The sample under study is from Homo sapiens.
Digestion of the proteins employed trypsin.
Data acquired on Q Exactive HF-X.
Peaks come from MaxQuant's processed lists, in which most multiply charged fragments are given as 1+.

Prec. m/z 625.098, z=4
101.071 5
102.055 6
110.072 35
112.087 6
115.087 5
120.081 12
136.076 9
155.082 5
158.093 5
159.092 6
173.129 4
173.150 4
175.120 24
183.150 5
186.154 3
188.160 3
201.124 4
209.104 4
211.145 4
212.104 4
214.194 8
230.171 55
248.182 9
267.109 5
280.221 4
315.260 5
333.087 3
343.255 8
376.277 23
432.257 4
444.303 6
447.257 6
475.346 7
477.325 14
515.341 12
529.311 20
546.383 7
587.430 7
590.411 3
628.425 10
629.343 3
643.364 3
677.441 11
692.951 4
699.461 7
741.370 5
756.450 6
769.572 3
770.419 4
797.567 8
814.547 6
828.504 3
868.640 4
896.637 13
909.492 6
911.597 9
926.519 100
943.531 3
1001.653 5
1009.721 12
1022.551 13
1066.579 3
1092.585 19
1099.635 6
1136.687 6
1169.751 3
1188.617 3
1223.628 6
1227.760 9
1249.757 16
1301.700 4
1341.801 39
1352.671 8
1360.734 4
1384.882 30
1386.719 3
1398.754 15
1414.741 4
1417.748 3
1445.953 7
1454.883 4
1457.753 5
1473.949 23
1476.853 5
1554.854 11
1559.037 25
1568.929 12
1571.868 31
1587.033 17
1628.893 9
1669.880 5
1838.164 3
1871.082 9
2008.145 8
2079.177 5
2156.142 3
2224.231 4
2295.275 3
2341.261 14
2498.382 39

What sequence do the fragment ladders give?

Neutral precursor mass: 2496.363 Da, from m/z 625.098 at charge 4+.

The y ladder begins at 19.018 (water plus a proton) and is read from the C-terminus:
y1 175.120: +156.102 = R
y ion 432.257: +257.137 = a mass that would fit R + T
y ion 529.311: +97.054 = P
y ion 926.519: +397.208 = a gap, not read here
y ion 1188.617: +262.098 = a mass that would fit D + F, or M + M
y ion 1301.700: +113.083 = L/I
y ion 1398.754: +97.054 = P
y ion 1554.854: +156.100 = R
y ion 1669.880: +115.026 = D
Last y ion to whole peptide (MH+): 827.49 = a gap, not read here

With a proton (1.007) as the starting point, the b ladder from the N-terminus reads:
b1 343.255: +342.248 = L/I with the terminal +229.16
b2 444.303: +101.048 = T
b3 515.341: +71.038 = A
b4 628.425: +113.084 = L/I
b5 699.461: +71.036 = A
b6 828.504: +129.043 = E
b7 943.531: +115.027 = D
b8 1099.635: +156.104 = R
b ion 1571.868: +472.233 = a gap, not read here
b ion 1628.893: +57.025 = G

The complement of y 529.311 lies 340.17 from b 1628.893: a gap, not read here

From these steps alone: (tmt)-LTALAEDRPL[gap 262.098]G[gap 340.17]P[gap 257.137]R. Each L may be isoleucine.

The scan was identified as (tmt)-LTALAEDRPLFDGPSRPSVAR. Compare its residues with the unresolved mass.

FD weighs 262.095, for the gap of 262.098.
PSR weighs 340.186, for the gap of 340.17.
SVA weighs 257.138, for the gap of 257.137.
The whole peptide comes to 2496.365 Da, against 2496.363 measured.

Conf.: 99%
Peak identities:
E immonium 102.055
R-NH3 immonium 112.087
F immonium 120.081
y1-NH3 158.093
y1 175.120
cleaved tag 230.171
a1 315.260
b1 343.255
y4 432.257
b2 444.303
b3 515.341
y5 529.311
b4 628.425
b5 699.461
b6 828.504
y9-NH3 909.492
y9 926.519
b7 943.531
b8 1099.635
y11 1188.617
y12 1301.700
y13 1398.754
y14 1554.854
b12 1571.868
b13 1628.893
y15 1669.880